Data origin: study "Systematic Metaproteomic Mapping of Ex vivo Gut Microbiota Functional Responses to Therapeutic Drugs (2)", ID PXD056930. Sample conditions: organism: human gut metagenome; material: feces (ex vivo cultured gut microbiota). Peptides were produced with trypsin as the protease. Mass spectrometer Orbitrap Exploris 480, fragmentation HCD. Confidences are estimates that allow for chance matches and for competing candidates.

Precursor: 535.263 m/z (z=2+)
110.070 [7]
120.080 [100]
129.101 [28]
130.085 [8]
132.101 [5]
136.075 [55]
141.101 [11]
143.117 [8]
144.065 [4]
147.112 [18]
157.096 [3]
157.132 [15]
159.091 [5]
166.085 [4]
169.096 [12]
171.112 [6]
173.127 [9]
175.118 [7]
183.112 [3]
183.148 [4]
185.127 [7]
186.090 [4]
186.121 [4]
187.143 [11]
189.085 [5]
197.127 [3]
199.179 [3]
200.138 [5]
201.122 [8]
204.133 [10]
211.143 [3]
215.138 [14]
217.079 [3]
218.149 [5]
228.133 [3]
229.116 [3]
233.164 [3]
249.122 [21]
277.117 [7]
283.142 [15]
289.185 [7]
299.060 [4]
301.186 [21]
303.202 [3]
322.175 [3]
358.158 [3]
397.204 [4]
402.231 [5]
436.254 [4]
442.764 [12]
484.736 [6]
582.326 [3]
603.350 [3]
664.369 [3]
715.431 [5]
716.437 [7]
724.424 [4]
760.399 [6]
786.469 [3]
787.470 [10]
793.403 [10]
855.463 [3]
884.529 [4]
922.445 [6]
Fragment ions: {"147.112": "y1", "218.149": "y2", "289.185": "y3", "436.254": "y4", "664.369": "y6", "793.403": "y7", "397.204": "y7++", "922.445": "y8", "277.117": "b2", "129.101": "y1-H2O", "130.085": "y1-NH3", "200.138": "y2-H2O", "201.122": "y2-NH3", "249.122": "a2", "358.158": "internal EDL", "120.080": "imm. F"}
Putative IDs:
1. FEEDLFAAK, 99%
Modifications: none | Theoretical neutral mass: 1068.5128 Da | Share of listed intensity explained: 40% | Cleavages seen: 7 of 8 | Measured neutral mass: 1068.511 Da | Order taken from the database: D4-L5